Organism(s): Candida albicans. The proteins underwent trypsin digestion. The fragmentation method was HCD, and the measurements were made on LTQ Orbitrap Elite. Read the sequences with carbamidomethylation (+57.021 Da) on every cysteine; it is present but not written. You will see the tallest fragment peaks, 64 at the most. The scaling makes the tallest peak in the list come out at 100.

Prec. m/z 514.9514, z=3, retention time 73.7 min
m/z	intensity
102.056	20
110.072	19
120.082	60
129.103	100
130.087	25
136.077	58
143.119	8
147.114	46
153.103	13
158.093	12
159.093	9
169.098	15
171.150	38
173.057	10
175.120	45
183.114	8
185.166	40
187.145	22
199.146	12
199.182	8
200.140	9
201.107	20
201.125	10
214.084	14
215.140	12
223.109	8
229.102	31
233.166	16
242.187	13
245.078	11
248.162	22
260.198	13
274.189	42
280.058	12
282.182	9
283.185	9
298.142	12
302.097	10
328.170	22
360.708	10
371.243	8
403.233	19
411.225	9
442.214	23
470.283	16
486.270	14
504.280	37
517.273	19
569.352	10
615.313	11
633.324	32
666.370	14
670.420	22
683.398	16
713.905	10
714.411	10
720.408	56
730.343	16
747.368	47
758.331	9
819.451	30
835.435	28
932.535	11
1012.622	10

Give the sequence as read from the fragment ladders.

For the precursor at m/z 514.9514 in charge state 3+, the neutral mass is 1541.832 Da.

y series, C-terminal residue first, counted from water plus a proton (19.018):
y1 175.120: +156.102 = R
y2 274.189: +99.069 = V
y3 403.233: +129.044 = E
y4 504.280: +101.047 = T
y5 633.324: +129.044 = E
y6 747.368: +114.044 = N
MH+ - last y ion: 795.47 = a gap (residues unknown)

The b series goes from the N-terminus, and its starting value is a proton (1.007):
b2 242.187: +241.180 = possibly K + L/I (order not shown)
b4 470.283: +228.096 = possibly D + L/I, or E + V, or M + P, or N + N (order not shown)
b5 569.352: +99.069 = V
b6 683.398: +114.046 = N

Across the two ladders, b 683.398 to the complement of y 747.368: 113.08 = L/I

Putting the steps together: (241.180 Da)(228.096 Da)VNLNETEVR. This is not a full sequence. Leu and Ile weigh the same, so both are written L.

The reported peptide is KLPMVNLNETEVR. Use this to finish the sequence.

241.180: KL, 241.179 by calculation
228.096: PM, 228.093 by calculation
The whole peptide comes to 1541.824 Da, against 1541.832 measured.

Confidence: 99%
Peak labels: 102.056 -> imm E; 158.093 -> y_1-NH3; 175.120 -> y_1; 242.187 -> b_2; 274.189 -> y_2; 328.170 -> PMV internal; 403.233 -> y_3; 442.214 -> PMVN internal; 470.283 -> b_4; 486.270 -> y_4-H2O; 504.280 -> y_4; 569.352 -> b_5; 615.313 -> y_5-H2O; 633.324 -> y_5; 666.370 -> b_6-NH3; 683.398 -> b_6; 730.343 -> y_6-NH3; 747.368 -> y_6